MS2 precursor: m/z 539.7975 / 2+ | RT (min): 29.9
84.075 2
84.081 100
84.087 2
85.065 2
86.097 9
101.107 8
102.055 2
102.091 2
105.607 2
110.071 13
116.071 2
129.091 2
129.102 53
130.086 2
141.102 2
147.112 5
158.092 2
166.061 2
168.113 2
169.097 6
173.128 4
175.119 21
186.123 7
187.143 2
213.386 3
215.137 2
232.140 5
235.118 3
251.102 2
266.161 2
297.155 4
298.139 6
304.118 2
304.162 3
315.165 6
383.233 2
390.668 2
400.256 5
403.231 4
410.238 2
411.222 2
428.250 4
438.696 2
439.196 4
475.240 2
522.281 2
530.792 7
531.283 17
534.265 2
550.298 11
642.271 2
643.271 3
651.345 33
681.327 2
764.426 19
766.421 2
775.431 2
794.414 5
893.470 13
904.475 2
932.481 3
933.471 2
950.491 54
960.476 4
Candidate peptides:
1) KGEITFVER, probability 99%
Calculated mass: 1077.5819 Da; Mass error: -1.3 ppm; Explained intensity: 71%; Bond coverage: 8 of 8; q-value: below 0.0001; Order taken from the database: none
Peak assignments: 84.081 [immonium K-NH3], 86.097 [immonium L/I], 101.107 [a1+], 102.055 [immonium E], 158.092 [y1-NH3+], 168.113 [b2-H2O+], 169.097 [b2-NH3+], 175.119 [y1+], 186.123 [b2+], 187.143 [internal-IT-CO], 215.137 [internal-IT], 297.155 [b3-H2O+], 298.139 [b3-NH3+], 304.162 [y2+], 315.165 [b3+], 400.256 [a4+], 403.231 [y3+], 410.238 [b4-H2O+], 411.222 [b4-NH3+], 428.250 [b4+], 530.792 [precursor-H2O++], 531.283 [precursor-NH3++], 550.298 [y4+], 651.345 [y5+], 764.426 [y6+], 775.431 [b7+], 893.470 [y7+], 904.475 [b8+], 932.481 [y8-H2O+], 933.471 [y8-NH3+], 950.491 [y8+]

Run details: Species sampled: Maribacter sp. MAR_2009_72. Recorded for this sample: strain: MAR_2009_72 (DSM 29384); material: cells; medium: HaHa_100V with 0.3 g/L casamino acids; treatment: galactose; dose: 2 g/L; time: harvest at OD600 0.25. Proteins were cut into peptides with trypsin. The peptide ions were fragmented by HCD; the mass spectrometer was Q Exactive HF.